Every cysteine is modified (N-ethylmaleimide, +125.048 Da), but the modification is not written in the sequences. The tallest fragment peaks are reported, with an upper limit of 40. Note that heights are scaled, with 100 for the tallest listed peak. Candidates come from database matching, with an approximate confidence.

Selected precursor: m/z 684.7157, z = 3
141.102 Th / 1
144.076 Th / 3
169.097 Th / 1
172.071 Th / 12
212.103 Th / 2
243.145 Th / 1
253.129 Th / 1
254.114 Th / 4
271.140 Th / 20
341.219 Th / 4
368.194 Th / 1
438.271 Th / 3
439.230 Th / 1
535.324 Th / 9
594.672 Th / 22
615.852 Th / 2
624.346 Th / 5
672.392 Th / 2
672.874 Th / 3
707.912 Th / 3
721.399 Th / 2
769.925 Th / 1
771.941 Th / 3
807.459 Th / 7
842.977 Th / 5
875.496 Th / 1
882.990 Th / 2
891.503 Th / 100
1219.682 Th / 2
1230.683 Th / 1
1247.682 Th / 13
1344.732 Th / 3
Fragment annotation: 341.219 = y3; 438.271 = y4; 535.324 = y5; 875.496 = y9; 615.852 = y12^2; 672.392 = y13^2; 707.912 = y14^2; 771.941 = y15^2; 807.459 = y16^2; 842.977 = y17^2; 891.503 = y18^2; 594.672 = y18^3; 172.071 = b2; 271.140 = b3; 368.194 = b4; 439.230 = b5; 882.990 = y18-17^2; 253.129 = b3-18; 254.114 = b3-17; 144.076 = a2; 243.145 = a3; 141.102 = PA-28 internal; 169.097 = PA internal
Proposed peptide: NGVPAAQALAQRPTAAPPPPK (99%)
Elemental formula: C91H150N28O26
Mass error: -1.1 ppm
Explained intensity: 87%
Bonds covered: 12 of 20
Protein: BY PROTMAP: gi|472586391|gb|EMS23919.1| bud emergence protein 1 [Rhodosporidium toruloides NP11] gi|647397521|emb|CDR40593.1| RHTO0S05e05248g1_1 [Rhodosporidium toruloides] (FGENESH: predicted gene_6.327, A0A0K3CCR1)
Residues: 24-44
Residues whose order the peaks leave open: N1-G2, A10-R12, P13-A16, P19-K21

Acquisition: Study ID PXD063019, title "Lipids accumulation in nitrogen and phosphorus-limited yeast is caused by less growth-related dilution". The study covers Yarrowia lipolytica and Rhodotorula toruloides. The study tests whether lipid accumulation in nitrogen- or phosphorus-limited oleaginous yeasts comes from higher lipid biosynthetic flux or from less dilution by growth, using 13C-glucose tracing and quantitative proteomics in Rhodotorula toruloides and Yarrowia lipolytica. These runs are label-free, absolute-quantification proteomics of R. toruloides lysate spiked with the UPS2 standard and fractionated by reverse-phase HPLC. Recorded for this sample: strain: IFO0880; material: cells; method: label-free data-dependent acquisition, Orbitrap Fusion Lumos. Protein cleavage by trypsin. MS/MS fragmentation: HCD.